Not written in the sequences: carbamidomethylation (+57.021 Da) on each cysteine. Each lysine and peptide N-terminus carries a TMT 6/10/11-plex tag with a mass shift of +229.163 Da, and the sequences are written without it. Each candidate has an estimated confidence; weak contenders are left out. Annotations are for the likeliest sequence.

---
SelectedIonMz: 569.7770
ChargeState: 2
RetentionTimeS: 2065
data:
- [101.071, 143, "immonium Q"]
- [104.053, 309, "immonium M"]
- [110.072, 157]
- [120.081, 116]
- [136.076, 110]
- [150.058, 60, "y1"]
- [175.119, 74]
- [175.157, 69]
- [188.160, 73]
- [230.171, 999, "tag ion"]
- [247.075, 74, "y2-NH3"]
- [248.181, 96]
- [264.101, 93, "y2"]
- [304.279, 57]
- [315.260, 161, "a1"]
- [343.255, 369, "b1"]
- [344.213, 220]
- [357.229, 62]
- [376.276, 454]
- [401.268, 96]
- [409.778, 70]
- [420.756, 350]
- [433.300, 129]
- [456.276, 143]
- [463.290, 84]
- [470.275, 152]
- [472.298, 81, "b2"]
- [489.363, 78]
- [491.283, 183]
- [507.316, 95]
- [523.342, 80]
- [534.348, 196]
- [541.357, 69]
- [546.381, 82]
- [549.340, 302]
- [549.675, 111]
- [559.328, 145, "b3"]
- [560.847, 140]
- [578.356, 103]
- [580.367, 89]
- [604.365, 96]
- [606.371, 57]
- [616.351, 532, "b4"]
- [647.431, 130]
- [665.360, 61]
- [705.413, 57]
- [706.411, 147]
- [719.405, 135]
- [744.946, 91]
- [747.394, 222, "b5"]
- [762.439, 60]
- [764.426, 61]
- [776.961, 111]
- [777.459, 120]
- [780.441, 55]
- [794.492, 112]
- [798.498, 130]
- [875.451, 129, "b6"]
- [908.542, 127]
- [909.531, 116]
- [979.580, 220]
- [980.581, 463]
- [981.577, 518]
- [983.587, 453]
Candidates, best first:
  LESGMQNM - 99%
Mods: only the fixed ones; Theoretical neutral mass: 1137.5361 Da; Precursor error: +2.9 ppm; Share of listed intensity explained: 31%; Bond coverage: 7 of 7; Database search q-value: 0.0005; Observed mass: 1137.539 Da

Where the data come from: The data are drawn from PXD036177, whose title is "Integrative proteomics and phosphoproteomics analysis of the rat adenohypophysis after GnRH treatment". The sample originates from Rattus norvegicus. Experimental condition: material: adenohypophysis; multiplexed conditions: negative control and GnRH (gonadorelin) treated. The proteins underwent trypsin digestion. Acquisition details: instrument Q Exactive HF, fragmentation HCD.